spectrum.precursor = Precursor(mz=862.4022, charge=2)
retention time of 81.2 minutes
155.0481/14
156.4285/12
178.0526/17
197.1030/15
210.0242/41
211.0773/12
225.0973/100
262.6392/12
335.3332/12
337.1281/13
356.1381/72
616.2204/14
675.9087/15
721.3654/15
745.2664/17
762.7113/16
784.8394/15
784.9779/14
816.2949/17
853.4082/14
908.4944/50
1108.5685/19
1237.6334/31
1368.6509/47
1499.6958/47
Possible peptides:
1) SHMMEEAPLTYMRK (90%)
Mods: none
Precursor error: +0.4 ppm
Intensity explained: 68%
Bond coverage: 6 of 13
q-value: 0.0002
Observed mass: 1722.790 Da
Peak assignments:
- 197.10: a2+
- 225.10: b2+
- 356.14: b3+
- 616.22: b5+
- 745.27: b6+
- 816.29: b7+
- 853.41: precursor-H2O++
- 908.49: y7+
- 1108.57: y9+
- 1237.63: y10+
- 1368.65: y11+
- 1499.70: y12+

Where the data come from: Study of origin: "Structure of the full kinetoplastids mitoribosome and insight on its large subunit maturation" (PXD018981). The study's record names Leishmania tarentolae and Trypanosoma cruzi cruzi. Proteolysis: trypsin. Spectra from Q Exactive.